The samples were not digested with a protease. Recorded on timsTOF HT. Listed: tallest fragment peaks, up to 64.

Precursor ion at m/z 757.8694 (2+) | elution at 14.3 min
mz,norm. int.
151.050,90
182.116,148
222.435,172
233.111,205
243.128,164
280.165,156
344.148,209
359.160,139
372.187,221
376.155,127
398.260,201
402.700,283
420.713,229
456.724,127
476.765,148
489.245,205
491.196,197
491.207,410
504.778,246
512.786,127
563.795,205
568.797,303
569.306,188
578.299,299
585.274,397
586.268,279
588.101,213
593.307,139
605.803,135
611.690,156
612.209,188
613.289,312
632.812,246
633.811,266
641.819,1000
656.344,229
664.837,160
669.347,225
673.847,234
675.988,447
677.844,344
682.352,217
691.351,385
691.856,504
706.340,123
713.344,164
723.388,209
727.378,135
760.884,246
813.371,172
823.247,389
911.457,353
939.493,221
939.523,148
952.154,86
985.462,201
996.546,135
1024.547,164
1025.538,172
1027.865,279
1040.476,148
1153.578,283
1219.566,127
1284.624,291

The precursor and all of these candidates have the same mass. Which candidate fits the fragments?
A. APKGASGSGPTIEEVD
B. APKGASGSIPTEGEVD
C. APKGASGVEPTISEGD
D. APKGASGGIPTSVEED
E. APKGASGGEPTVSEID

The peptide is APKGASGSGPTIEEVD (A). b and y ions matched in the spectrum: 10 for A, 6 for B, 2 for C, 4 for D and 2 for E.

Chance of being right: 99%
Marked peaks: 233.11 y2, 491.20 y4, 569.31 b7, 656.34 b8, 713.34 b9, 911.46 b11, 1024.55 b12, 1153.58 b13, 641.82 b14^2, 691.35 b15^2, 344.15 y3-18, 586.27 y5-18, 985.46 y10-18, 280.17 b3-17, 632.81 b14-18^2, 682.35 b15-18^2, 996.55 a12, 669.35 int(PTIEEV), 691.86 b15^2 13C